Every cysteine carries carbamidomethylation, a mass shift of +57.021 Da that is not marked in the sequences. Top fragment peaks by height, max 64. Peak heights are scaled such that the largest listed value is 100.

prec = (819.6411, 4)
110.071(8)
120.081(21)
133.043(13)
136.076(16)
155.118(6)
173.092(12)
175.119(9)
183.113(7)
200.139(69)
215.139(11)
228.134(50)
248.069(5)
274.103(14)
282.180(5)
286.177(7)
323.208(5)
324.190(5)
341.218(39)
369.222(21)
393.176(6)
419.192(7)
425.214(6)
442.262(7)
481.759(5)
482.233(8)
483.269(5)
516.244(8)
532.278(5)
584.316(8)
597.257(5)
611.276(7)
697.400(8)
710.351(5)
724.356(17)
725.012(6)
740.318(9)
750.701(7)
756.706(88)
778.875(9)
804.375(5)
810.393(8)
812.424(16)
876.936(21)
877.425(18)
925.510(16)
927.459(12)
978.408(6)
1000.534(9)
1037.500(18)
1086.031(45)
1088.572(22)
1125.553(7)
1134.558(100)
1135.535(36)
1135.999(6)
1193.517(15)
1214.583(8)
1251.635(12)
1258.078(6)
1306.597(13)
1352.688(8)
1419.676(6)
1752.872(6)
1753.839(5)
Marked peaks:
- y1, 175.119
- y3, 425.214
- y4, 482.233
- y5, 611.276
- y6, 740.318
- y10, 1193.517
- y10++, 597.257
- y11, 1306.597
- y12, 1419.676
- y12++, 710.351
- y13++, 778.875
- y15, 1752.872
- y15++, 876.936
- y16++, 927.459
- y18++, 1037.500
- y19++, 1086.031
- y19+++, 724.356
- y20++, 1134.558
- y20+++, 756.706
- y21++, 1214.583
- y22++, 1258.078
- b2, 228.134
- b3, 341.218
- b4, 442.262
- y20-H2O++, 1125.553
- b3-H2O, 323.208
- b3-NH3, 324.190
- a2, 200.139
- internal-LT, 215.139
- internal-SC, 248.069
- internal-TGD, 274.103
- internal-PGYT, 419.192
- internal-PPGYT, 516.244
- Imm-H, 110.071
- Imm-F, 120.081
- Imm-C(cam), 133.043
- Imm-Y, 136.076
Candidate: NLLTGDFSCPPGYTPVHLLSQTHEEGYSR, probability 99%
Chemical formula: C144H215N39O47S
Error: -0.0 ppm
Matched intensity: 72%
Source protein: Macrophage-expressed gene 1 protein (Mpeg1, A0AAQ4VMR7)
Protein positions: 408-436
Measured neutral mass: 3274.535 Da
Looks chimeric with: TALTYYLDITNPPR (2+, m/z 819.43): b2 173.092, b3 286.177, y3 369.222, y4 483.269, y5 584.316, y6 697.400, y7 812.424, y8 925.510, y9 1088.572, y10 1251.635, y11 1352.688

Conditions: The specimen is from Mus musculus. Sample conditions: genotype: wild type; material: spleen; extract: integral membrane fraction (carbonate-extracted); time: adult. The protein sample was treated with trypsin for digestion.